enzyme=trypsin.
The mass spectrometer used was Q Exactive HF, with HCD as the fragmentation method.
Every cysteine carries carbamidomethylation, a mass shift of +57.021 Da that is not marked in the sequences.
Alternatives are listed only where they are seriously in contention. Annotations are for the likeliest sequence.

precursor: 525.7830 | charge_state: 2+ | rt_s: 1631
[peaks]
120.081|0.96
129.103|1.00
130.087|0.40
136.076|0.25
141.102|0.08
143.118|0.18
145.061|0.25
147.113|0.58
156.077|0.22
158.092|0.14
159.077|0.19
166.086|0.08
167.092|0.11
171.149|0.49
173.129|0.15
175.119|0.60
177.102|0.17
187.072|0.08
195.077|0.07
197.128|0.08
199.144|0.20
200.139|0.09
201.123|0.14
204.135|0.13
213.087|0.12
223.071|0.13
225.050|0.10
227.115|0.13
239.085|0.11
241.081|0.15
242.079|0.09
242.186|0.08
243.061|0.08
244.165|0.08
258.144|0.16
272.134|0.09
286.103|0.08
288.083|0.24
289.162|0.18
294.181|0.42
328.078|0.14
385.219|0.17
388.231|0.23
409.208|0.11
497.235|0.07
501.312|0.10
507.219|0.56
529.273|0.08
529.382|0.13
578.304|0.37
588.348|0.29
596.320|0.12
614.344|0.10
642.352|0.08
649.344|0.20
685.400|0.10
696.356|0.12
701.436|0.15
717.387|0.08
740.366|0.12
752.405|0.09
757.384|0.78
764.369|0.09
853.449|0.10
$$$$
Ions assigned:
- 147.113: y1+
- 294.181: y2+
- 409.208: y3+
- 385.219: b3+
- 529.273: b5+
- 642.352: b6+
- 757.384: b7+
- 129.103: y1-H2O+
- 130.087: y1-NH3+
- 258.144: int. GSL
- 120.081: immonium F
Proposed peptide: RLDGSLDFK (confidence 80%)